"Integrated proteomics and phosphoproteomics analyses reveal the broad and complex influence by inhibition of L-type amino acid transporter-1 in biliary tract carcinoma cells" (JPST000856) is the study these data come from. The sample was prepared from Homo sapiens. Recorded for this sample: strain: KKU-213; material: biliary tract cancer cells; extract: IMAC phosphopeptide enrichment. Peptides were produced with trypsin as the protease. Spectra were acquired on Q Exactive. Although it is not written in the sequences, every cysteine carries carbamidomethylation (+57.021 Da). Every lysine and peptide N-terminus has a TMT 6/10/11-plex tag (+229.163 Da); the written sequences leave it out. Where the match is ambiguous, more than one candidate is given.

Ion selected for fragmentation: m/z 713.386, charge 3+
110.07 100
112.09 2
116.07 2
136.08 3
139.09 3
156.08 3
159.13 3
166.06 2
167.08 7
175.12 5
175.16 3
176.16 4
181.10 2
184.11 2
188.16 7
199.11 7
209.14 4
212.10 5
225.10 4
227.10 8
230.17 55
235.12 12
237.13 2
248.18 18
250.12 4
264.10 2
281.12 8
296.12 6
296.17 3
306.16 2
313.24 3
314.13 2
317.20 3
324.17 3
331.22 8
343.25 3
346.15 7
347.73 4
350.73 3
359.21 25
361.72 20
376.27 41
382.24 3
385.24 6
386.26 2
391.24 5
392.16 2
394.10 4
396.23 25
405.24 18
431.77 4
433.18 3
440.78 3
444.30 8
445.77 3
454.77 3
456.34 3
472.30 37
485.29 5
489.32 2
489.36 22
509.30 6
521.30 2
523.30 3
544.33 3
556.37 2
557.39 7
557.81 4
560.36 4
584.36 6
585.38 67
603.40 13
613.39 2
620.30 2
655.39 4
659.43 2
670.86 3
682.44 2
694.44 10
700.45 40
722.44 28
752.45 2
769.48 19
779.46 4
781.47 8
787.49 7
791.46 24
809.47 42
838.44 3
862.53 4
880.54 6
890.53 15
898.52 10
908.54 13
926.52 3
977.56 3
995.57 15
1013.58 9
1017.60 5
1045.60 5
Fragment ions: 376.27 is y1 +K, 489.36 is y2 +L, 603.40 is y3 +N, 700.45 is y4 +P, 350.73 is y4²⁺, 359.21 is b1 +E, 472.30 is b2 +L, 585.38 is b3 +L, 722.44 is b4 +H, 361.72 is b4²⁺, 809.47 is b5 +S, 405.24 is b5²⁺, 908.54 is b6 +V, 454.77 is b6²⁺, 1045.60 is b7 +H, 523.30 is b7²⁺, 682.44 is y4-H2O, 769.48 is y5-H3PO4, 385.24 is y5-H3PO4²⁺, 898.52 is y6-H3PO4, 995.57 is y7-H3PO4, 791.46 is b5-H2O, 396.23 is b5-H2O²⁺, 890.53 is b6-H2O, 445.77 is b6-H2O²⁺, 670.86 is b10-H3PO4²⁺, 331.22 is a1, 444.30 is a2, 557.39 is a3, 694.44 is a4, 781.47 is a5, 880.54 is a6, 1017.60 is a7, 184.11 is internal PN-CO, 199.11 is internal PE-CO, 209.14 is internal VH-CO, 212.10 is internal PN, 225.10 is internal HS, 227.10 is internal PE, 235.12 is internal HP, 237.13 is internal VH, 306.16 is internal HSV-H2O, 324.17 is internal HSV, 394.10 is internal PES[Phospho], 110.07 is immonium H, 230.17 is whole tag
Leading candidate: ELLHSVHPES[Phospho]PNLK
Estimated confidence: 0.99
Competing matches: n/a
Modifications: phosphorylation on S10; Chemical formula: C87[13C]8H155N22[15N]2O29P; Cleavages seen: 11 of 13; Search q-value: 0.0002; Protein match: Phosphatidylinositol-3,5-bisphosphate 3-phosphatase MTMR6 (MTMR6, Q9Y217); Location: 552-565; Neutral mass: 2137.136 Da; Order not fixed by the main ion series: P8-S10